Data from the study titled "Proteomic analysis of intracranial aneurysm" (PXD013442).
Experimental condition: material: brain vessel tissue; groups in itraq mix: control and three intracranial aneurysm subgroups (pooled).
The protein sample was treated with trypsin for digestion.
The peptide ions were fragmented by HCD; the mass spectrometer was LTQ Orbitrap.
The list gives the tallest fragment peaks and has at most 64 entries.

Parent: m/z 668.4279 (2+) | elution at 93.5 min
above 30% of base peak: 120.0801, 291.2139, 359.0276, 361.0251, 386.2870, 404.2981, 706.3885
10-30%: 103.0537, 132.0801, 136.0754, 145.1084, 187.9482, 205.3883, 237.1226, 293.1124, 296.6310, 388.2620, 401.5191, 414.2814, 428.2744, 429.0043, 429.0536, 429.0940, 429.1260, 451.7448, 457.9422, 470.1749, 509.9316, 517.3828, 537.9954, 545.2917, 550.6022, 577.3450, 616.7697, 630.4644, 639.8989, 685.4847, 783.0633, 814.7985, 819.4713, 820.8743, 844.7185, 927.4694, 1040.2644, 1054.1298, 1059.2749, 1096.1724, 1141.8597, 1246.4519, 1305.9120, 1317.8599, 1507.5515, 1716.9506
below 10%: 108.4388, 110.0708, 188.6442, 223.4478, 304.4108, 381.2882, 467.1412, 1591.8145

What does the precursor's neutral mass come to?
1334.841 Da, where the mass equals 2 times (m/z − 1.00728).

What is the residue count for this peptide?
Residue count: 9.

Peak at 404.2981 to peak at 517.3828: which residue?
The spacing of 113.0847 matches leucine or isoleucine (L/I), whose residue mass is 113.0841.

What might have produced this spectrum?
1. [iTRAQ4plex]-LGVYELLLK[iTRAQ4plex] (prob. 99%)

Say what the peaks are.
291.21 -> y1, 404.30 -> y2, 386.29 -> a3, 706.39 -> b5, 414.28 -> b3, 145.11 -> cleaved tag, 630.46 -> y4, 517.38 -> y3, 819.47 -> b6, 136.08 -> immonium Y, 577.35 -> b4